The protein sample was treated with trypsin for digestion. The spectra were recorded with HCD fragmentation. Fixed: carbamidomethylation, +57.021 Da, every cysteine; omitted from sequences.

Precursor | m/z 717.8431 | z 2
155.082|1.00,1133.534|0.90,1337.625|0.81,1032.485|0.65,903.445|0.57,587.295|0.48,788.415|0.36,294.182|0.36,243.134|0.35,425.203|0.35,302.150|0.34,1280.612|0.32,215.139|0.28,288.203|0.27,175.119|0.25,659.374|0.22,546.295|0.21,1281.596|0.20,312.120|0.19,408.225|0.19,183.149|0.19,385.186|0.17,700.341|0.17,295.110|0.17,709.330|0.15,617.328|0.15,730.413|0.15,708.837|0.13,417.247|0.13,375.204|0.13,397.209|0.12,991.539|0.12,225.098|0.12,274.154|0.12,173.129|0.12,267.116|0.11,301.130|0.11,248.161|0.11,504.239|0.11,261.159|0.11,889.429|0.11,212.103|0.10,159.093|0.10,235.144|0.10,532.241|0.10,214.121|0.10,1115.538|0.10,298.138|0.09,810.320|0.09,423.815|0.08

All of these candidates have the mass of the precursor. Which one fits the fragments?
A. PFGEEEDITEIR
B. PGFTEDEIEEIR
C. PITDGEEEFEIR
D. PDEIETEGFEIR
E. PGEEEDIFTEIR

Answer B: PGFTEDEIEEIR.

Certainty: very high
Assignments:
155.082 → b2
1133.534 → y9
1337.625 → y11
1032.485 → y8
903.445 → y7
788.415 → y6
243.134 → internal EI
302.150 → b3
1280.612 → y10
215.139 → internal EI-CO
288.203 → y2
175.119 → y1
659.374 → y5
546.295 → y4
385.186 → b4-H2O
709.330 → p-NH3(2+)
708.837 → p-H2O(2+)
417.247 → y3
274.154 → a3
532.241 → b5